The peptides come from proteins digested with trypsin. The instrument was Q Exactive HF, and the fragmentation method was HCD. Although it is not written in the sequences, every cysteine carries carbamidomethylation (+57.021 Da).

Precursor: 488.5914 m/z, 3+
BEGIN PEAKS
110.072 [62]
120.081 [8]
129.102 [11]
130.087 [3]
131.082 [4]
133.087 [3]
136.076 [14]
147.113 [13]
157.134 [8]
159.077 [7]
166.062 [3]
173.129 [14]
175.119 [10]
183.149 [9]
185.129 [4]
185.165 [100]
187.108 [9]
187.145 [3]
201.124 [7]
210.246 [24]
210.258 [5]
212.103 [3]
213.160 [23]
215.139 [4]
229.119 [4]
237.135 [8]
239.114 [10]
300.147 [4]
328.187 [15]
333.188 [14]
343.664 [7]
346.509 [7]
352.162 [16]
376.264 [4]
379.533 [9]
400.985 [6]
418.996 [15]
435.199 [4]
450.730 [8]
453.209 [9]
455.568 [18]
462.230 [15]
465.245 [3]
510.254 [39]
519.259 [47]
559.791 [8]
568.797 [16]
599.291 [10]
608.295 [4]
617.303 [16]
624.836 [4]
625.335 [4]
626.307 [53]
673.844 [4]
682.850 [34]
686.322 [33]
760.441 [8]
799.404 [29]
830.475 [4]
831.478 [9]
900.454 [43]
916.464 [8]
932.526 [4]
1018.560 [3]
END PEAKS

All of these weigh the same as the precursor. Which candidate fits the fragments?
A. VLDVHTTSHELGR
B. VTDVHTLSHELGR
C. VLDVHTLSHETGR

C; VLDVHTLSHETGR.

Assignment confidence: 0.99
Matched peaks:
* 175.119 = y1
* 333.188 = y3
* 462.230 = y4
* 599.291 = y5
* 300.147 = y5^2
* 686.322 = y6
* 343.664 = y6^2
* 799.404 = y7
* 900.454 = y8
* 450.730 = y8^2
* 519.259 = y9^2
* 568.797 = y10^2
* 379.533 = y10^3
* 626.307 = y11^2
* 682.850 = y12^2
* 455.568 = y12^3
* 213.160 = b2
* 328.187 = b3
* 510.254 = y9-H2O^2
* 559.791 = y10-H2O^2
* 617.303 = y11-H2O^2
* 673.844 = y12-H2O^2
* 760.441 = b7-H2O
* 185.165 = a2
* 131.082 = int(TG-CO)
* 159.077 = int(TG)
* 173.129 = int(LS-CO)
* 187.145 = int(TL-CO)
* 201.124 = int(LS)
* 215.139 = int(TL)
* 229.119 = int(LD)
* 237.135 = int(VH)
* 239.114 = int(HT)
* 352.162 = int(DVH)
* 453.209 = int(DVHT)
* 465.245 = int(LDVH)
* 110.072 = imm. H